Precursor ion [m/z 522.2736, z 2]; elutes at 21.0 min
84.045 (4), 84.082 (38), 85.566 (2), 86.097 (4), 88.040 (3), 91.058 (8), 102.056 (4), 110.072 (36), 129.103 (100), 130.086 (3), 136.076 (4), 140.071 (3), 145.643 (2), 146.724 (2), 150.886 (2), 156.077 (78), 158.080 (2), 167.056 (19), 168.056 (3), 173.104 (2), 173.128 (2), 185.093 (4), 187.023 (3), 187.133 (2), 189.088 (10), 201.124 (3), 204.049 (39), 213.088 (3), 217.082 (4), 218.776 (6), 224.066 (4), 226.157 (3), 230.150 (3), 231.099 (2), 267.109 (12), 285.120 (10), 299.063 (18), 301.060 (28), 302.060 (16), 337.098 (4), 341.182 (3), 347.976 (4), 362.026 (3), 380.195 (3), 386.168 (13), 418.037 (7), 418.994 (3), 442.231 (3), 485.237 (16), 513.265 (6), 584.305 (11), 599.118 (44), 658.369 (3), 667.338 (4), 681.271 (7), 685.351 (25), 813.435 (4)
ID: ETKTVVTEH (99%)
Calculated mass: 1042.5295 Da
Intensity explained: 42%
Protein: Gem-associated protein 5 (GEMIN5, Q8TEQ6)
Measured neutral mass: 1042.533 Da
Identified fragments: 156.077 = y1, 285.120 = y2, 386.168 = y3, 485.237 = y4, 584.305 = y5, 685.351 = y6, 813.435 = y7, 231.099 = b2, 658.369 = b6, 267.109 = y2-H2O, 667.338 = y6-H2O, 213.088 = b2-H2O, 341.182 = b3-H2O, 442.231 = b4-H2O, 102.056 = a1, 513.265 = precursor-H2O++, 84.045 = imm(E-H2O), 84.082 = imm(K-NH3), 110.072 = imm(H)

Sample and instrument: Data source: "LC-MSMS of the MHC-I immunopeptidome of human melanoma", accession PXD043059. In terms of species, the sample is from Homo sapiens. The sample: extract: MHC class I immunoprecipitated peptides. There was no protease digestion in this experiment. The mass spectrometer used for acquisition was orbitrap.